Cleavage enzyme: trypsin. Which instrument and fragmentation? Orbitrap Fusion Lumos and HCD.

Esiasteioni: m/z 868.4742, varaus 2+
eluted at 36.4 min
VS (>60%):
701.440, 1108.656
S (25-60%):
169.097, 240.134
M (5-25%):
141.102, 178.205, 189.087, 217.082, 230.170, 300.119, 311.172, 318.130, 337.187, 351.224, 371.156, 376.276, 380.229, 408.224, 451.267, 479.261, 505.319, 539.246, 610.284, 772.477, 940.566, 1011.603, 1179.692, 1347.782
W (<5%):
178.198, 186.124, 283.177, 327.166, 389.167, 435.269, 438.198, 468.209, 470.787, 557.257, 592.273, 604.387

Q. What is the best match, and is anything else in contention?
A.
1) SETAPAAPAAPAPVEK(tmt): firm

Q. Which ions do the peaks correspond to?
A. 376.28 -> y1, 505.32 -> y2, 604.39 -> y3, 701.44 -> y4, 772.48 -> y5, 940.57 -> y7, 1011.60 -> y8, 1108.66 -> y9, 1179.69 -> y10, 1347.78 -> y12, 217.08 -> b2, 318.13 -> b3, 389.17 -> b4, 557.26 -> b6, 300.12 -> b3-H2O, 371.16 -> b4-H2O, 468.21 -> b5-H2O, 539.25 -> b6-H2O, 610.28 -> b7-H2O, 189.09 -> a2, 141.10 -> internal AP-CO, 169.10 -> internal AP, 240.13 -> internal APA, 311.17 -> internal APAA, 337.19 -> internal PAAP, 408.22 -> internal PAAPA, 479.26 -> internal PAAPAA, 230.17 -> intact tag

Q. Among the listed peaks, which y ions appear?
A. y1, y2, y3, y4, y5, y7, y8, y9, y10 and y12.

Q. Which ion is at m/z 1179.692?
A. m/z 1179.692 is due to y10, that is, the last 10 residues (APAAPAPVEK), charge 1+.

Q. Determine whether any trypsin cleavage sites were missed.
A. Missed sites: 0.

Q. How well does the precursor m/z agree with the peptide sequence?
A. Error -1.0 ppm vs. calculated m/z 868.4750.